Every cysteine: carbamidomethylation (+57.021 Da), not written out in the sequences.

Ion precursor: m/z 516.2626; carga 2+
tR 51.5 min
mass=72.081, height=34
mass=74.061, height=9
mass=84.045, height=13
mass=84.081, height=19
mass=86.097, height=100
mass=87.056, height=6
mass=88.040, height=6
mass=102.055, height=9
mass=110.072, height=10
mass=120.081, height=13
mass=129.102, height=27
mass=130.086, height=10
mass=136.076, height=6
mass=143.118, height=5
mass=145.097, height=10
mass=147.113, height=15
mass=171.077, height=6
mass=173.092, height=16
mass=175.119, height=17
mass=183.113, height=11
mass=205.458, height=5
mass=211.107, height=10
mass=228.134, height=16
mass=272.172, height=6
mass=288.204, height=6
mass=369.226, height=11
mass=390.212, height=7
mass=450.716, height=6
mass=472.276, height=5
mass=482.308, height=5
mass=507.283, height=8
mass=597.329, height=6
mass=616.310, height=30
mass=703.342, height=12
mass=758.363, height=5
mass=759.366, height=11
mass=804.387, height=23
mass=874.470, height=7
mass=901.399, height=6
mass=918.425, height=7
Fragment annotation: 74.061 T immonium, 84.045 E-H2O immonium, 84.081 K-NH3 immonium, 86.097 L/I immonium, 87.056 N immonium, 102.055 E immonium, 129.102 y1-H2O, 130.086 y1-NH3, 147.113 y1, 211.107 b2-NH3, 228.134 b2, 390.212 y3, 450.716 y8-H2O^2, 616.310 y5, 703.342 y6, 804.387 y7, 901.399 y8-NH3, 918.425 y8
Best candidate: LNTSPEGWK, 99%
Mods: none | Calculated mass: 1030.5084 Da | Precursor error: +2.2 ppm | Explained intensity: 61% | Backbone bonds with an ion: 6 of 8 | Source protein: DNA-dependent protein kinase catalytic subunit (PRKDC, P78527) | Position in protein: 1349-1357 | Organism: Homo sapiens | Measured neutral mass: 1030.511 Da

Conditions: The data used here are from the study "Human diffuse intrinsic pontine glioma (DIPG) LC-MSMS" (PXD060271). The sample was prepared from Homo sapiens. The study examines how H3.3K27M oncohistones drive CREB5/ID1 expression to sustain stem-like states in diffuse intrinsic pontine glioma (DIPG) cells, and how CREB5 works with the chromatin remodeler BRG1. This dataset is an anti-Flag immunoprecipitation mass spectrometry experiment in DIPG cells, comparing a Flag-tagged bait with an empty vector control. Proteins were subjected to digestion with trypsin. Spectra were acquired by HCD fragmentation; the instrument was Q Exactive HF.